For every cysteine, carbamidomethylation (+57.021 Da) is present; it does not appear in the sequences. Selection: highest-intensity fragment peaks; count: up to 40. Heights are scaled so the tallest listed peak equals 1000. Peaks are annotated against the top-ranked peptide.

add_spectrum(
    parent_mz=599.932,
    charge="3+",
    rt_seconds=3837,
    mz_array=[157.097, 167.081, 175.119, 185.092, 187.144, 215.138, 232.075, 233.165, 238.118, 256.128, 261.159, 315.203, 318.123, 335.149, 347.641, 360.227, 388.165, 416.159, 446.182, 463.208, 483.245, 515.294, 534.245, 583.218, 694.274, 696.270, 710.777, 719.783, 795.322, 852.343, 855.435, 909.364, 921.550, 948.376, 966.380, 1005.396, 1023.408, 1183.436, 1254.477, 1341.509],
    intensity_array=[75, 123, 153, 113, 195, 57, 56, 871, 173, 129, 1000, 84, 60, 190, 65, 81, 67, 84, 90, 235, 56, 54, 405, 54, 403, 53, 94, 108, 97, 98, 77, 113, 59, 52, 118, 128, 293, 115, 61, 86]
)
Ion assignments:
- 175.119: y1 +R
- 335.149: y2 +C
- 463.208: y3 +Q
- 534.245: y4 +A
- 694.274: y5 +C
- 347.641: y5²⁺
- 795.322: y6 +T
- 852.343: y7 +G
- 909.364: y8 +G
- 966.380: y9 +G
- 1023.408: y10 +G
- 1183.436: y11 +C
- 1254.477: y12 +A
- 1341.509: y13 +S
- 719.783: y14²⁺ +P
- 261.159: b2 +LF
- 360.227: b3 +V
- 318.123: y2-NH3
- 446.182: y3-NH3
- 948.376: y9-H2O
- 1005.396: y10-H2O
- 583.218: y11-H2O²⁺
- 710.777: y14-H2O²⁺
- 233.165: a2
- 157.097: int. PS-CO
- 167.081: int. PS-H2O
- 185.092: int. PS
- 232.075: int. AC
- 238.118: int. PSA-H2O
- 256.128: int. PSA
- 416.159: int. PSAC
Ranking: {"LFVPSACGGGGTCAQCR": "99%"}
Modifications: only the fixed ones
Calculated mass: 1796.7756 Da
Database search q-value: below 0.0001
Protein: Na(+)-translocating NADH-quinone reductase subunit F (nqrF, Q5LLL7)
Residues the ladder does not order: L1-F2

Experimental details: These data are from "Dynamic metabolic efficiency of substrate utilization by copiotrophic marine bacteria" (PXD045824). Organisms in this study: Alteromonas macleodii and Ruegeria pomeroyi DSS-3. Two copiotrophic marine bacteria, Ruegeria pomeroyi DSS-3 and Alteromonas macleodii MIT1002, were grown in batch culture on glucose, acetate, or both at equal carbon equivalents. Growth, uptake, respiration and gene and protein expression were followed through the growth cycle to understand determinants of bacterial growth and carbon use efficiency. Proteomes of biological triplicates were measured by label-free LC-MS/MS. Sample conditions: strain: DSS-3; material: cells; medium: glucose + acetate. The digest was prepared with trypsin. Acquisition was done on Orbitrap Fusion.